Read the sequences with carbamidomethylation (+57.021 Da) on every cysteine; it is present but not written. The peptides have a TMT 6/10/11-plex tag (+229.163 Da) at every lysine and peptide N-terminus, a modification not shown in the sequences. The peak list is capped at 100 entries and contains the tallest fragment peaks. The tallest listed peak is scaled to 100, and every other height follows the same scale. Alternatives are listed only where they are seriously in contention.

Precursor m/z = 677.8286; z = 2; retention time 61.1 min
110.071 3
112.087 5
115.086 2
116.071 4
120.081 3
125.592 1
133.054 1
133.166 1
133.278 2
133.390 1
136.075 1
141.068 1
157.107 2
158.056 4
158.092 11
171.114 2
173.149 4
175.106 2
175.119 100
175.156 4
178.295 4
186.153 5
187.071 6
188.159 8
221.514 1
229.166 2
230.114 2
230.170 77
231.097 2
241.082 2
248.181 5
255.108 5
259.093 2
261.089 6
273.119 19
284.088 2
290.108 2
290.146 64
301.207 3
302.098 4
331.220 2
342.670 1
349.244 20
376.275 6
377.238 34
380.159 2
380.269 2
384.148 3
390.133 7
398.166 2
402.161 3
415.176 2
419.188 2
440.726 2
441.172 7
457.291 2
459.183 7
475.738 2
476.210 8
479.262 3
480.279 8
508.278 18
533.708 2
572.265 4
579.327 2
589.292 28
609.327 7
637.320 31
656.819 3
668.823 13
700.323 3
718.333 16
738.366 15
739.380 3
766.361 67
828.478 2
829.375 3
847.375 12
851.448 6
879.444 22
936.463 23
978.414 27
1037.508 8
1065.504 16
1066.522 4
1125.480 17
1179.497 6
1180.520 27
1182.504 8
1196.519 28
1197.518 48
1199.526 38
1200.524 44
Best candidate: FMEELGEDR (confident, 99%)
Modified residues: only the fixed ones; Formula: C55[13C]4H92N13[15N]O20S; Theoretical neutral mass: 1353.6438 Da; Precursor error: -0.8 ppm; Bonds covered: 8 of 8; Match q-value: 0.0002; Neutral mass: 1353.643 Da
Interpreted peaks: 175.119 = y_1, 290.146 = y_2, 419.188 = y_3, 476.210 = y_4, 589.292 = y_5, 718.333 = y_6, 847.375 = y_7, 978.414 = y_8, 377.238 = b_1, 508.278 = b_2, 637.320 = b_3, 766.361 = b_4, 879.444 = b_5, 936.463 = b_6, 1065.504 = b_7, 157.107 = y_1-18, 158.092 = y_1-17, 273.119 = y_2-17, 402.161 = y_3-17, 459.183 = y_4-17, 572.265 = y_5-17, 700.323 = y_6-18, 829.375 = y_7-18, 349.244 = a_1, 480.279 = a_2, 609.327 = a_3, 738.366 = a_4, 851.448 = a_5, 1037.508 = a_7, 668.823 = precursor-18^2+, 171.114 = int. LG, 187.071 = int. GE, 231.097 = int. EE-28, 241.082 = int. EE-18, 259.093 = int. EE, 261.089 = int. ME, 284.088 = int. GED-18, 302.098 = int. GED, 390.133 = int. MEE, 112.087 = imm. R-17, 120.081 = imm. F, 230.170 = tag ion

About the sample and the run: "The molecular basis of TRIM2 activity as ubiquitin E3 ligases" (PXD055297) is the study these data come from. The study's record names Homo sapiens and Mus musculus. Experimental condition: method: TMT isobaric labelling, high pH reversed-phase fractionation, nanoLC-MS/MS DDA; fraction: fraction 7. Proteolytic enzyme: trypsin. MS2 fragmentation method: HCD.